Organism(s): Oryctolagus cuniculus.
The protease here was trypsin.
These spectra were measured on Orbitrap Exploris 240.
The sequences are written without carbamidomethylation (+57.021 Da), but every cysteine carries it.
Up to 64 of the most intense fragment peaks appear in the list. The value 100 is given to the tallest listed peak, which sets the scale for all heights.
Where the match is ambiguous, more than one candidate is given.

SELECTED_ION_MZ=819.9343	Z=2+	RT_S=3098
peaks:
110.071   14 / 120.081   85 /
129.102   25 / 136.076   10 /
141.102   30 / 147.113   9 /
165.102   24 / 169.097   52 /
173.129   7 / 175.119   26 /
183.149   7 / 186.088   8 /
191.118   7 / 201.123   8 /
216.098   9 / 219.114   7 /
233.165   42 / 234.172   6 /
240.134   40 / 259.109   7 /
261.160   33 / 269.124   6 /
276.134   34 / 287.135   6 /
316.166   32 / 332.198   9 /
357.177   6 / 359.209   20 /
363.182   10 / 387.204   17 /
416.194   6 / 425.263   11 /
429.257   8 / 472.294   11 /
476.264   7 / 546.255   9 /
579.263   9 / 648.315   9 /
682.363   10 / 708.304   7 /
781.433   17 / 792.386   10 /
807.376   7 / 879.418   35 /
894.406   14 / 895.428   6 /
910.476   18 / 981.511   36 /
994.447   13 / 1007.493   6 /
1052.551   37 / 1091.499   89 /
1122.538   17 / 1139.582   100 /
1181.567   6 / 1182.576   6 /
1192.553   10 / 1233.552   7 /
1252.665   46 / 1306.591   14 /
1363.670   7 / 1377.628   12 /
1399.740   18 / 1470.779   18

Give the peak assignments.
175.119  y1 +R
425.263  y3 +HL
682.363  y5 +QE
781.433  y6 +V
910.476  y7 +E
981.511  y8 +A
1052.551  y9 +A
1139.582  y10 +S
1252.665  y11 +L
1399.740  y12 +F
1470.779  y13 +A
169.097  b2 +AP
240.134  b3 +A
387.204  b4 +F
141.102  a2
359.209  a4
173.129  internal LS-CO
191.118  internal AF-CO
201.123  internal LS
219.114  internal AF
316.166  internal PAF
357.177  internal EVQ
110.071  H immonium
120.081  F immonium

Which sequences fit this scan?
APAFLSAAEVQEHLR, probability 99%
Apparently also in the isolation window: IFANTPDSGCVLGMR (2+, m/z 819.39): b2 261.160, b3 332.198, y3 363.182, y4 476.264, y7 792.386, y8 879.418, y9 994.447, y10 1091.499, y11 1192.553, y12 1306.591, y13 1377.628